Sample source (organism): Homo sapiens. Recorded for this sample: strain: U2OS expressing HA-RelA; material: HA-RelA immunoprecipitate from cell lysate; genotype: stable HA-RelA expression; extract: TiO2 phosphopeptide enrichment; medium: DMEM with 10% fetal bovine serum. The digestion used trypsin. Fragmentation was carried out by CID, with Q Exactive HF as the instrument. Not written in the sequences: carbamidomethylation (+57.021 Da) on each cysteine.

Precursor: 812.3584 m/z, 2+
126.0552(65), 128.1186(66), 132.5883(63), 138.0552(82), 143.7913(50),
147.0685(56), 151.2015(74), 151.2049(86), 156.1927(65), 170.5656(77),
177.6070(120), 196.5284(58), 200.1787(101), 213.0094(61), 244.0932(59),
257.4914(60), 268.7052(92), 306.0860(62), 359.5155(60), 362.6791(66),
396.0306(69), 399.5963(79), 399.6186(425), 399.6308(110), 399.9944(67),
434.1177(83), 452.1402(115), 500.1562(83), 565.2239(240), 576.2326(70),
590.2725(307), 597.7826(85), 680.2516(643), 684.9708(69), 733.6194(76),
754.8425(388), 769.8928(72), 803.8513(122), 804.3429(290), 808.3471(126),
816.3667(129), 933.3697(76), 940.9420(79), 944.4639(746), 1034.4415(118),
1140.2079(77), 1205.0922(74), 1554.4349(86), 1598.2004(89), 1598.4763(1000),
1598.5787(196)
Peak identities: y5 = 590.2725, y7 = 816.3667, y8 = 944.4639, y14^2 = 754.8425, b3 = 244.0932, b5 = 452.1402, b6 = 565.2239, b7 = 680.2516, b8 = 808.3471, b10 = 1034.4415, precursor-NH3^2 = 803.8513
Assignment: DAGADLDKPEPTCGR and a sodium ion in place of a proton (+21.982 Da), position not fixed by the fragments
Match confidence: high, 90%
Protein match: NF-kappa-B inhibitor beta (NFKBIB, Q15653)
Location: 228-242
Measured neutral mass: 1622.702 Da